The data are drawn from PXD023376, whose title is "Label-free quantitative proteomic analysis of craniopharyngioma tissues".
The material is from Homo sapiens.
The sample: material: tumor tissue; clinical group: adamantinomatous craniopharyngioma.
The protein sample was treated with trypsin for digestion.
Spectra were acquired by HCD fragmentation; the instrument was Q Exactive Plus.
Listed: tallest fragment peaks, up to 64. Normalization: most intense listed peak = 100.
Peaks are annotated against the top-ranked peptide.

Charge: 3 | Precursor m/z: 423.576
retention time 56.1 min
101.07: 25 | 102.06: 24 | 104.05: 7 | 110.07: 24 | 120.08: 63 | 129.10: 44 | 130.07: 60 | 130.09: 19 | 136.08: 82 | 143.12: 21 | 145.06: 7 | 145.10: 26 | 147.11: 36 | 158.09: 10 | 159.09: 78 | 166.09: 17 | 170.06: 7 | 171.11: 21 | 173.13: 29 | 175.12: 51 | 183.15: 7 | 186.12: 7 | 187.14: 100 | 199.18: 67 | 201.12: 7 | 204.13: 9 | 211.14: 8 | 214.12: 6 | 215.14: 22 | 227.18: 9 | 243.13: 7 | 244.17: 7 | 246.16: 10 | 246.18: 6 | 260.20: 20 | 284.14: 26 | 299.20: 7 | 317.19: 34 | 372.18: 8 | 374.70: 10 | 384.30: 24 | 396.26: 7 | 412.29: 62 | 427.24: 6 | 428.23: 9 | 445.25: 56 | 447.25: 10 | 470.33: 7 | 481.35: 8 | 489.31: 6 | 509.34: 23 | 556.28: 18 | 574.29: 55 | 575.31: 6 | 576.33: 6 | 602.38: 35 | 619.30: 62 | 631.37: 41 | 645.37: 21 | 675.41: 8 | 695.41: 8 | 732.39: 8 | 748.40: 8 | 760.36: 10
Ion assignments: 101.07 = imm. Q; 102.06 = imm. E; 158.09 = y1-NH3; 159.09 = imm. W; 175.12 = y1; 186.12 = b2; 246.16 = y2; 299.20 = b3; 317.19 = y3; 372.18 = y6-NH3(2+); 384.30 = a4; 412.29 = b4; 427.24 = y4-H2O; 428.23 = y4-NH3; 445.25 = y4; 481.35 = a5; 509.34 = b5; 556.28 = y5-H2O; 574.29 = y5
Best candidate: KGLIPWEQAAR (confidence 0.99)
Elemental formula: C58H93N17O15 | Theoretical neutral mass: 1267.7037 Da | Backbone bonds with an ion: 9 of 10 | Protein match: Epiplakin (EPPK1, P58107) | Taxon: Homo sapiens | Measured neutral mass: 1267.706 Da | Order taken from the database: K1-G2